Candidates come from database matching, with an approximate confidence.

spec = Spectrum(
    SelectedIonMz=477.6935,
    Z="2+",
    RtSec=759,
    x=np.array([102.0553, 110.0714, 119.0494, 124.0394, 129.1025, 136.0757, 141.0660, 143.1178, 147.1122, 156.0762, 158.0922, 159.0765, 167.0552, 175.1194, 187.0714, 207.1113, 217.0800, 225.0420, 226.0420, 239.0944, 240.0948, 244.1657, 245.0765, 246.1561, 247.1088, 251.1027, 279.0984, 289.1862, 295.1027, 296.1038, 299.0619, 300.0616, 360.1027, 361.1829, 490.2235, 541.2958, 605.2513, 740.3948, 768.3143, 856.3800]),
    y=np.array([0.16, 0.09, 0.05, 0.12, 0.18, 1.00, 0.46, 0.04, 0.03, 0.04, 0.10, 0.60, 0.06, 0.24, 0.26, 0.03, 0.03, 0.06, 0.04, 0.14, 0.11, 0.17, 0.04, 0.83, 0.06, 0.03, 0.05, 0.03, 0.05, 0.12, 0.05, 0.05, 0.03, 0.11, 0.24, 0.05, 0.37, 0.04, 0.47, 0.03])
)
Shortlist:
  GEYDEDAR	almost certain
PTMs: none; Formula: C38H55N11O18; Calculated mass: 953.3727 Da; Matched intensity: 69%; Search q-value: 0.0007; Residues whose order the peaks leave open: G1-E2
Assignments: imm Y at 136.0757; y2 at 246.1561; a2 at 159.0765; y6 at 768.3143; y5 at 605.2513; b2 at 187.0714; y1 at 175.1194; y4 at 490.2235; imm E at 102.0553; y3 at 361.1829; y1-NH3 at 158.0922; int(YD) at 279.0984; int(DE) at 245.0765; int(YD-CO) at 251.1027; int(DE-CO) at 217.0800; int(DED) at 360.1027

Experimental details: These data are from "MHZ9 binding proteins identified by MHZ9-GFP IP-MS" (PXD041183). Biological source: Oryza sativa. The sample: material: etiolated seedlings; treatment: ethylene; dose: 10 μL/L; time: 8 h ethylene, 2-day-old seedlings; extract: GFP-Trap immunoprecipitation. enzyme=trypsin. The mass spectrometer was Q Exactive.